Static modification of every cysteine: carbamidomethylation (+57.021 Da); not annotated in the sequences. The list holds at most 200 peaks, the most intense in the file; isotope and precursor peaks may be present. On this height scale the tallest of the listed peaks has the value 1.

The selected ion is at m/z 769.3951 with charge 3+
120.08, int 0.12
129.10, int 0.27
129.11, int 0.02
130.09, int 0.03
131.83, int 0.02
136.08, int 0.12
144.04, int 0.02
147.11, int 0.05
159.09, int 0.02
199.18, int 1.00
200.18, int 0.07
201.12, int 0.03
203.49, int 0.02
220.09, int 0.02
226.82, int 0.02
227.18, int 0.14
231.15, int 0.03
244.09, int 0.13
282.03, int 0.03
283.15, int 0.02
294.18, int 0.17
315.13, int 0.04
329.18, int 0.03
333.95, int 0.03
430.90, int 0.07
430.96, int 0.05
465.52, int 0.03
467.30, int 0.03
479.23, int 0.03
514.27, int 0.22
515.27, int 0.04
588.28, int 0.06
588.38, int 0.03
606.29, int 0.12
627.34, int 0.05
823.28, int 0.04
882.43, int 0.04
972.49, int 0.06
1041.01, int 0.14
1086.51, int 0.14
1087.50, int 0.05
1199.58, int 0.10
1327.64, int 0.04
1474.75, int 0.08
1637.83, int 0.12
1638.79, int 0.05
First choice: [Acetyl]-WKRRYFQLDENTIGYFK - 99%
Elemental formula: C109H156N28O28
Bonds covered: 8 of 16
Protein: Pleckstrin homology domain-containing family A member 1 (PLEKHA1, Q9HB21)
Protein's organism: Homo sapiens
Measured neutral mass: 2305.163 Da
Order not shown by the fragments: W1-Y5, D9-T12, G14-Y15
Fragment matches:
  120.08 Imm-F
  129.10 y1-H2O
  130.09 y1-NH3
  136.08 Imm-Y
  147.11 y1
  159.09 Imm-W
  294.18 y2
  329.18 internal NTI
  514.27 y4
  515.27 y4 iso1
  627.34 y5
  1086.51 y9
  1199.58 y10
  1327.64 y11
  1474.75 y12

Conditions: Sample organism: Homo sapiens. Fragmentation = HCD.